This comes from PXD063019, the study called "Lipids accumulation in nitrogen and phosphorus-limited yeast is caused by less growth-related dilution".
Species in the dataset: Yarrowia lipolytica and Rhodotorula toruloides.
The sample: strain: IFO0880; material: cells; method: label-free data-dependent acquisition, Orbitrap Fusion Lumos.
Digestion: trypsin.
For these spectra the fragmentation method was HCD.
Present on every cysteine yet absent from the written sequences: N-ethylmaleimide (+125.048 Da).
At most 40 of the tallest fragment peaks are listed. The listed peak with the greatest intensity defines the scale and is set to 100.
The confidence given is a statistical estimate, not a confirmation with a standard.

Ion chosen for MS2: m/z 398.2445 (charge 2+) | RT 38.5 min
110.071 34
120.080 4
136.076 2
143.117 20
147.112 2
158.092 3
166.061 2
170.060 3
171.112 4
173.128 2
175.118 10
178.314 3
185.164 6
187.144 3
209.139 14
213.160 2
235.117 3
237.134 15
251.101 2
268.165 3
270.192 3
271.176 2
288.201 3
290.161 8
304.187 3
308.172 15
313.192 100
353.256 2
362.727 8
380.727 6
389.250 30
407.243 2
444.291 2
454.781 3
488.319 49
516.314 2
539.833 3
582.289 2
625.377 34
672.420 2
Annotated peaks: 175.12 y1 +R, 288.20 y2 +I, 389.25 y3 +T, 488.32 y4 +V, 625.38 y5 +H, 313.19 y5^2+, 362.73 y6^2+ +V, 171.11 b2 +AV, 308.17 b3 +H, 407.24 b4 +V, 158.09 y1-NH3, 270.19 y2-H2O, 271.18 y2-NH3, 304.19 y5-H2O^2+, 290.16 b3-H2O, 143.12 a2, 209.14 int. VH-CO, 237.13 int. VH, 110.07 imm. H
Best hit: AVHVTIR
Conf.: 99%
Mods: none | Formula: C35H62N12O9 | Calculated monoisotopic mass: 794.4763 Da | Mass error: -2.3 ppm | Precursor neutral mass: 794.474 Da | Residues the ladder does not order: none